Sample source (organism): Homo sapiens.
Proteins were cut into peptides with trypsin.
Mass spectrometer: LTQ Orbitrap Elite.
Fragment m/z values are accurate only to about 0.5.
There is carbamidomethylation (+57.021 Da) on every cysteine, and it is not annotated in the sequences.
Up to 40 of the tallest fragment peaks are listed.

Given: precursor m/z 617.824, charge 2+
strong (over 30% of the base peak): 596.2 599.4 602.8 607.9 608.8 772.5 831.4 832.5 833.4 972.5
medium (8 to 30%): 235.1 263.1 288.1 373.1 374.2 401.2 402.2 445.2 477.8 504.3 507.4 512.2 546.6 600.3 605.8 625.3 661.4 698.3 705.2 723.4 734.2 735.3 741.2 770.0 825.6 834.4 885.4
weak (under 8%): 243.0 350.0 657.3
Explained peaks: a2+ = 235.1, b2+ = 263.1, b3+ = 350.0, b4-H2O+ = 445.2, y8-H2O++ = 477.8, y4+ = 512.2, p-H2O++ = 608.8, y5+ = 625.3, b6+ = 723.4, y6+ = 772.5, y7+ = 885.4, y8+ = 972.5
Putative peptide: VYSLFLDESR(+6) (firm)
Mods: a heavy SILAC label on R10
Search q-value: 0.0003
From protein: RuvB-like 2 (RUVBL2, Q9Y230)
Observed mass: 1233.633 Da